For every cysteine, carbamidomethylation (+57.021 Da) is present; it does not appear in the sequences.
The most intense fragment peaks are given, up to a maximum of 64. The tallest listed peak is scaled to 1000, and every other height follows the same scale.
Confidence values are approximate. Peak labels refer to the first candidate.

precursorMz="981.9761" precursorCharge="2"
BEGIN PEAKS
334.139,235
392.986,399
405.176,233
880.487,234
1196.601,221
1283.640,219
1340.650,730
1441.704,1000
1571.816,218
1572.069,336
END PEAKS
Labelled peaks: 334.139 -> b(3)-H2O, 405.176 -> b(4)-H2O, 880.487 -> y(7), 1196.601 -> y(10), 1283.640 -> y(11), 1340.650 -> y(12), 1441.704 -> y(13)
Ranked matches:
1. YSTAVTGSGCVYIQTSLR: 0.90
Mods: only the fixed ones
Elemental formula: C84H135N23O29S
Precursor mass error: -7.1 ppm
Share of listed intensity explained: 75%
Backbone bonds with an ion: 5 of 17
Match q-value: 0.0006
Protein's organism: Bos taurus
Observed mass: 1961.938 Da
Stretches of unproven order: Y1-V5, G9-V11, Y12-R18

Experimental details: Sample species: Bos taurus. Protease for the digest: trypsin. What were the spectra measured on? Q Exactive.